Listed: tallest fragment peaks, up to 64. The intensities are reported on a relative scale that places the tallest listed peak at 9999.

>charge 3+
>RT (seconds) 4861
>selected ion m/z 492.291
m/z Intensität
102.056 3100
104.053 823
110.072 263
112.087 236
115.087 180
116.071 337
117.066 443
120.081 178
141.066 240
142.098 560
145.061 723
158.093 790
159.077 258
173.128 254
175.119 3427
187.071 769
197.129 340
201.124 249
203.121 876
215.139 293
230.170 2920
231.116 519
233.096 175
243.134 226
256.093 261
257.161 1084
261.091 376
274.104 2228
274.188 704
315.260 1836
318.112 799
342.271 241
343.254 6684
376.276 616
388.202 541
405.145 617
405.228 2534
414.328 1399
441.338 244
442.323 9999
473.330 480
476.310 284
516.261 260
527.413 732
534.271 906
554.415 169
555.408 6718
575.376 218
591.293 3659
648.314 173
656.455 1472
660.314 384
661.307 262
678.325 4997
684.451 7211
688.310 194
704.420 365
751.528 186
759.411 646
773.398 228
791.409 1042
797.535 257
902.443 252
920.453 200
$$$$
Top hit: [+229.1629]-LVLELSGEMVR (prob. 99%)
Calculated monoisotopic mass: 1473.8428 Da; Share of listed intensity explained: 92%; Bonds covered: 10 of 10; Source protein: NADH dehydrogenase [ubiquinone] iron-sulfur protein 2, mitochondrial (Ndufs2, Q91WD5); Residues: 97-107; Protein's organism: Mus musculus; Observed mass: 1473.851 Da
Fragment annotation: 102.056 = immonium E; 104.053 = immonium M; 112.087 = immonium R-NH3; 117.066 = internal SG-CO; 145.061 = internal SG; 158.093 = y1-NH3+; 159.077 = internal GE-CO; 173.128 = internal LS-CO; 175.119 = y1+; 187.071 = internal GE; 201.124 = internal LS; 203.121 = internal MV-CO; 215.139 = internal LE-CO; 230.170 = tag ion; 231.116 = internal MV; 233.096 = internal EM-CO; 243.134 = internal LE; 256.093 = internal SGE-H2O; 257.161 = y2-NH3+; 261.091 = internal EM; 274.104 = internal SGE; 274.188 = y2+; 315.260 = a1+; 318.112 = internal GEM; 343.254 = b1+; 388.202 = y3-NH3+; 405.145 = internal SGEM; 405.228 = y3+; 414.328 = a2+; 442.323 = b2+; 516.261 = y4-H2O+; 527.413 = a3+; 534.271 = y4+; 555.408 = b3+; 591.293 = y5+; 656.455 = a4+; 660.314 = y6-H2O+; 678.325 = y6+; 684.451 = b4+; 773.398 = y7-H2O+; 791.409 = y7+; 797.535 = b5+; 902.443 = y8-H2O+; 920.453 = y8+

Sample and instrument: Sample organism: Mus musculus. Recorded for this sample: material: skeletal muscle. Proteins were digested with trypsin. Note that the instrument was Q Exactive HF.